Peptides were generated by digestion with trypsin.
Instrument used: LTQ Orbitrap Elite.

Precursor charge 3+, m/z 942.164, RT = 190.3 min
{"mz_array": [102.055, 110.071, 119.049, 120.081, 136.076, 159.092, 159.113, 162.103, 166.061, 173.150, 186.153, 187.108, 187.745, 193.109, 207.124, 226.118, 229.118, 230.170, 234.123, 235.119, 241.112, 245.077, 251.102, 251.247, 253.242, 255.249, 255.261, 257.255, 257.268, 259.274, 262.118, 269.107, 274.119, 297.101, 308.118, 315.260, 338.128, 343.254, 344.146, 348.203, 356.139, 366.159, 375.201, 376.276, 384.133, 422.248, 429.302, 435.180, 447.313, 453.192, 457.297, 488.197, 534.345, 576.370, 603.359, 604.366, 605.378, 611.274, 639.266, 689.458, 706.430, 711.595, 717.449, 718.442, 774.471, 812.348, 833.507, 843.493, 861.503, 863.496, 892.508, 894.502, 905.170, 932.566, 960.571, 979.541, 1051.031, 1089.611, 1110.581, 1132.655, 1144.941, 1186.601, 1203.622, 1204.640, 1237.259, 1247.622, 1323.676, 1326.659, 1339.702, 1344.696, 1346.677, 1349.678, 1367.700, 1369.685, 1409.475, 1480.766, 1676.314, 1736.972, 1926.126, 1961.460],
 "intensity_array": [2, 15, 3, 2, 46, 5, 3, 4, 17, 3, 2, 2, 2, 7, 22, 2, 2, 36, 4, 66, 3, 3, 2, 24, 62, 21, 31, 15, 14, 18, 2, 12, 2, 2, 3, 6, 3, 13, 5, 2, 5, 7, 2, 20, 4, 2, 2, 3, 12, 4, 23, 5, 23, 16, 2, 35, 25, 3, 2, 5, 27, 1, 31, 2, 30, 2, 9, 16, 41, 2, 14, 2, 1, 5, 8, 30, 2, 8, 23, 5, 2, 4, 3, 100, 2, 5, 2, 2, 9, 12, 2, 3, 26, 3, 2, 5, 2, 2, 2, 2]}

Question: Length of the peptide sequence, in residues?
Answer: Residue count: 21.

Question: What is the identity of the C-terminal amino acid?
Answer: Lysine, written K.

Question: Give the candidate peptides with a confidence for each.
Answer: (+229.16)-LNFLGSVEDYIPHMSWTASAK(+229.16) - 99%

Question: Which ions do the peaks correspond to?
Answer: 102.055 -> immonium E; 110.071 -> immonium H; 120.081 -> immonium F; 136.076 -> immonium Y; 159.092 -> immonium W; 159.113 -> internal SV-CO; 187.108 -> internal SV; 207.124 -> internal PH-CO; 229.118 -> internal VE; 230.170 -> whole tag; 234.123 -> internal NF-CO; 235.119 -> internal PH; 241.112 -> internal HM-CO; 245.077 -> internal ED; 262.118 -> internal NF; 269.107 -> internal HM; 274.119 -> internal SW; 315.260 -> a1; 338.128 -> internal HMS-H2O; 343.254 -> b1; 344.146 -> internal VED; 348.203 -> internal IPH; 356.139 -> internal HMS; 366.159 -> internal PHM; 375.201 -> internal NFL; 376.276 -> y1; 429.302 -> a2; 447.313 -> y2; 453.192 -> internal PHMS; 457.297 -> b2; 534.345 -> y3; 576.370 -> a3; 604.366 -> b3; 605.378 -> y4; 639.266 -> internal PHMSW; 689.458 -> a4; 706.430 -> y5; 717.449 -> b4; 774.471 -> b5; 833.507 -> a6; 843.493 -> b6-H2O; 861.503 -> b6; 892.508 -> y6; 960.571 -> b7; 979.541 -> y7; 1051.031 -> b16-H2O 2+; 1089.611 -> b8; 1110.581 -> y8; 1204.640 -> b9; 1339.702 -> a10; 1344.696 -> y10; 1367.700 -> b10

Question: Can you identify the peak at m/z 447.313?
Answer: The peak at m/z 447.313 is assigned to y2, which represents the last 2 residues (AK), charge 1+.

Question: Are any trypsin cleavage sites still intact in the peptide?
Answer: No missed cleavages.

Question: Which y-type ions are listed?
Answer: y1, y2, y3, y4, y5, y6, y7, y8 and y10.

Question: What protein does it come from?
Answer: VWFD domain-containing protein (MGAL_10B092382A, A0A8B6HNF8), residues 2579 to 2599 (shared; other genes: 1).